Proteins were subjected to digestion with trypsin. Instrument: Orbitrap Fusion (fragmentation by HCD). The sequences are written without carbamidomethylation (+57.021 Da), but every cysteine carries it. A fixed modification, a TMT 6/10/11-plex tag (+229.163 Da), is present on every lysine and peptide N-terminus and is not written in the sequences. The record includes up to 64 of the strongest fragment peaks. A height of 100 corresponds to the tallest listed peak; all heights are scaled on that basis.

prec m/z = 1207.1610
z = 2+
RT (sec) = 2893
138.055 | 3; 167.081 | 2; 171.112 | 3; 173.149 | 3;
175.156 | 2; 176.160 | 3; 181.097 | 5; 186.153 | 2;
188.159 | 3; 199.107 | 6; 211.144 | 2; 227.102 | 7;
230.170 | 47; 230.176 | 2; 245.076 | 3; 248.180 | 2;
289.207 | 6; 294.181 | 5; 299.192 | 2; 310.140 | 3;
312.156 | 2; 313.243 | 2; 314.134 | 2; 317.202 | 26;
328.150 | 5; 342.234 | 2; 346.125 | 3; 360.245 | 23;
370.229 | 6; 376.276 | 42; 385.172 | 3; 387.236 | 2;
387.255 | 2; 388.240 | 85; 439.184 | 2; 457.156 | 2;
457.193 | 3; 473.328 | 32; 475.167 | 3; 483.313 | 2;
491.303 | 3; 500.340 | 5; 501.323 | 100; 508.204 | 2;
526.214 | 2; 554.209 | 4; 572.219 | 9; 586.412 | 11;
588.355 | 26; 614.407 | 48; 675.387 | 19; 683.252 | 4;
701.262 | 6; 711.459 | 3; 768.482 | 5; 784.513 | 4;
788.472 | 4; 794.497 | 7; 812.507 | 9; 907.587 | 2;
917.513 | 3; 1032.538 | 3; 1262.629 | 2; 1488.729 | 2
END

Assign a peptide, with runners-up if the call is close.
SALLPTIPETEDEISPDK, secure

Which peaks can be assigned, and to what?
y1 376.276, y2 491.303, y3 588.355, y4 675.387, y5 788.472, y6 917.513, y7 1032.538, y9 1262.629, y11 1488.729, b1 317.202, b2 388.240, b3 501.323, b4 614.407, b5 711.459, b6 812.507, b2-H2O 370.229, b3-H2O 483.313, b6-H2O 794.497, b7-H2O 907.587, a1 289.207, a2 360.245, a3 473.328, a4 586.412, a6 784.513, internal PT-CO 171.112, internal PT-H2O 181.097, internal PT 199.107, internal LP 211.144, internal PE 227.102, internal ED 245.076, internal PET-H2O 310.140, internal PET 328.150, internal TED 346.125, internal PETE 457.193, internal ETED 475.167, internal PETED 572.219, internal PETEDE 701.262, tag ion 230.170